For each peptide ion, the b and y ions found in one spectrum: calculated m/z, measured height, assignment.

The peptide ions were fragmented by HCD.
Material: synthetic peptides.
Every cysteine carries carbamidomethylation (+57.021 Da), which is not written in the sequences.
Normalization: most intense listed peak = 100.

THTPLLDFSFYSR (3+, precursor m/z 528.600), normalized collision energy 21
> 659.315 : 100 "y5"
> 572.283 : 83 "y4"
> 778.409 : 79 "b7"
> 425.214 : 66 "y3"
> 550.298 : 48 "b5"
> 403.695 : 30 "y6++"
> 806.383 : 27 "y6"
> 921.410 : 27 "y7"
> 506.759 : 22 "b9++"
> 463.243 : 19 "b8++"
> 389.708 : 18 "b7++"
> 663.382 : 18 "b6"
> 925.478 : 17 "b8"
> 286.645 : 16 "y4++"
> 330.161 : 16 "y5++"
> 262.151 : 11 "y2"
> 332.195 : 8 "b6++"
> 1012.510 : 8 "b9"
> 340.162 : 7 "b3"
> 239.114 : 6 "b2"
> 461.209 : 6 "y7++"
> 175.119 : 2 "y1"
> 517.751 : 2 "y8++"
> 580.293 : 2 "b10++"
> 673.343 : 2 "y11++"
> 1034.494 : 2 "y8"
> 1159.578 : 2 "b10"
> 213.111 : 1 "y3++"
> 275.653 : 1 "b5++"
> 437.214 : 1 "b4"
> 622.819 : 1 "y10++"

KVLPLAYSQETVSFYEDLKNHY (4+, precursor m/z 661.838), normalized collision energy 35
> 622.429 : 100 "b6"
> 182.081 : 73 "y1"
> 658.301 : 64 "y10++"
> 341.255 : 45 "b3"
> 551.392 : 35 "b5"
> 1081.495 : 26 "y8"
> 319.140 : 25 "y2"
> 785.492 : 25 "b7"
> 541.251 : 24 "y8++"
> 789.389 : 24 "y6"
> 918.432 : 22 "y7"
> 433.183 : 21 "y3"
> 758.359 : 21 "y12++"
> 614.785 : 19 "y9++"
> 707.836 : 18 "y11++"
> 674.362 : 17 "y5"
> 822.881 : 17 "y13++"
> 1315.595 : 17 "y10"
> 561.278 : 16 "y4"
> 438.307 : 15 "b4"
> 228.171 : 10 "b2"
> 395.198 : 8 "y6++"
> 1228.563 : 8 "y9"
> 337.685 : 7 "y5++"
> 930.426 : 6 "y15++"
> 436.766 : 5 "b8++"
> 872.524 : 5 "b8"
> 1000.583 : 5 "b9"
> 311.718 : 4 "b6++"
> 459.719 : 4 "y7++"
> 886.910 : 4 "y14++"
> 565.316 : 2 "b10++"
> 281.143 : 1 "y4++"

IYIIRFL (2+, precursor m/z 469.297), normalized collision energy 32
> 661.440 : 100 "y5"
> 824.503 : 55 "y6"
> 548.355 : 36 "y4"
> 277.155 : 15 "b2"
> 435.271 : 7 "y3"
> 279.170 : 2 "y2"
> 390.239 : 1 "b3"

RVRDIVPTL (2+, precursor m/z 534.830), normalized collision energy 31
> 330.202 : 100 "y3"
> 264.156 : 65 "b4++"
> 370.232 : 33 "b6++"
> 469.283 : 23 "b8++"
> 739.457 : 19 "b6"
> 527.305 : 16 "b4"
> 132.102 : 15 "y1"
> 418.759 : 14 "b7++"
> 233.150 : 11 "y2"
> 320.698 : 11 "b5++"

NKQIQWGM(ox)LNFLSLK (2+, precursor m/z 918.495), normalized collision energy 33
> 371.204 : 100 "b3"
> 243.145 : 77 "b2"
> 1224.645 : 54 "y10"
> 347.229 : 52 "y3"
> 484.288 : 52 "b4"
> 1038.565 : 50 "y9"
> 1465.787 : 41 "y12"
> 721.424 : 34 "y6"
> 260.197 : 32 "y2"
> 1352.703 : 32 "y11"
> 612.346 : 29 "b5"
> 147.113 : 25 "y1"
> 607.381 : 20 "y5"
> 460.313 : 18 "y4"
> 688.843 : 16 "b11++"
> 798.426 : 16 "b6"
> 834.508 : 16 "y7"
> 1593.846 : 16 "y13"
> 861.474 : 12 "y14++"
> 1002.483 : 11 "b8"

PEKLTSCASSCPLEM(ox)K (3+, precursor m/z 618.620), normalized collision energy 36
> 633.328 : 100 "y5"
> 569.329 : 60 "b5"
> 294.148 : 36 "y2"
> 880.390 : 23 "y7"
> 147.113 : 20 "y1"
> 816.392 : 19 "b7"
> 967.422 : 19 "y8"
> 974.461 : 19 "b9"
> 227.103 : 17 "b2"
> 317.167 : 17 "y5++"
> 355.198 : 17 "b3"
> 793.358 : 9 "y6"
> 536.275 : 8 "y4"
> 887.429 : 7 "b8"
> 423.191 : 6 "y3"
> 468.282 : 6 "b4"
> 656.361 : 5 "b6"
> 1038.459 : 5 "y9"

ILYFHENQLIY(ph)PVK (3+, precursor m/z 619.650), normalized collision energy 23
> 815.887 : 100 "y12++"
> 872.429 : 28 "y13++"
> 699.348 : 17 "y5"
> 227.175 : 16 "b2"
> 660.821 : 9 "y10++"
> 734.355 : 9 "y11++"
> 586.264 : 8 "y4"
> 1045.510 : 8 "b8"
> 523.259 : 6 "b8++"
> 812.432 : 6 "y6"
> 343.234 : 4 "y3"
> 350.177 : 2 "y5++"
> 579.801 : 2 "b9++"
> 917.452 : 2 "b7"
> 1158.594 : 2 "b9"
> 1183.576 : 2 "y9"
> 147.113 : 1 "y1"
> 390.239 : 1 "b3"
> 406.720 : 1 "y6++"

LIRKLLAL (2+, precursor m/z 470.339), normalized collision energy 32
> 737.540 : 100 "b6"
> 624.456 : 92 "b5"
> 203.139 : 84 "y2"
> 132.102 : 64 "y1"
> 413.797 : 64 "y7++"
> 404.792 : 58 "b7++"
> 511.371 : 48 "b4"
> 369.273 : 44 "b6++"
> 808.577 : 38 "b7"
> 826.587 : 32 "y7"
> 713.503 : 29 "y6"
> 312.731 : 20 "b5++"
> 227.175 : 17 "b2"
> 383.277 : 14 "b3"
> 316.223 : 5 "y3"
> 557.402 : 4 "y5"
> 357.255 : 2 "y6++"

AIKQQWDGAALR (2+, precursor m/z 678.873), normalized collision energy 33
> 586.812 : 100 "y10++"
> 1044.522 : 97 "y9"
> 916.464 : 92 "y8"
> 487.299 : 76 "y5"
> 788.405 : 70 "y7"
> 602.326 : 38 "y6"
> 441.282 : 27 "b4"
> 1172.617 : 25 "y10"
> 175.119 : 19 "y1"
> 185.128 : 8 "b2"
> 643.354 : 8 "y11++"
> 359.240 : 7 "y3"
> 313.223 : 6 "b3"
> 288.203 : 5 "y2"
> 569.341 : 5 "b5"
> 870.447 : 5 "b7"
> 464.238 : 4 "b8++"
> 430.277 : 3 "y4"
> 755.420 : 2 "b6"
> 522.765 : 1 "y9++"
> 1182.627 : 1 "b11"

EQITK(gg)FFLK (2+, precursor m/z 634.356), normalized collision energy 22
> 897.519 : 100 "y6"
> 1010.603 : 80 "y7"
> 258.108 : 55 "b2"
> 554.334 : 52 "y4"
> 147.113 : 44 "y1"
> 260.197 : 37 "y2"
> 796.472 : 33 "y5"
> 505.805 : 26 "y7++"
> 407.265 : 25 "y3"
> 1121.599 : 17 "b8"
> 371.193 : 16 "b3"
> 449.263 : 16 "y6++"
> 1008.515 : 12 "b7"
> 714.378 : 8 "b5"
> 569.835 : 7 "y8++"
> 861.446 : 6 "b6"

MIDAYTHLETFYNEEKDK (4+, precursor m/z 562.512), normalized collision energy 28
> 668.306 : 100 "y16+++"
> 519.277 : 31 "y4"
> 762.363 : 30 "y6"
> 827.391 : 28 "y13++"
> 908.923 : 24 "y14++"
> 1001.955 : 23 "y16++"
> 245.132 : 22 "b2"
> 629.964 : 22 "y15+++"
> 706.000 : 18 "y17+++"
> 606.284 : 17 "y14+++"
> 776.868 : 17 "y12++"
> 708.338 : 14 "y11++"
> 925.426 : 14 "y7"
> 662.636 : 13 "b16+++"
> 147.113 : 11 "y1"
> 381.685 : 10 "y6++"
> 648.320 : 10 "y5"
> 944.442 : 9 "y15++"
> 463.217 : 8 "y7++"
> 945.450 : 6 "b8"
> 587.275 : 5 "y9++"
> 929.404 : 5 "b15++"
> 262.140 : 4 "y2"
> 536.751 : 4 "y8++"
> 1173.542 : 4 "y9"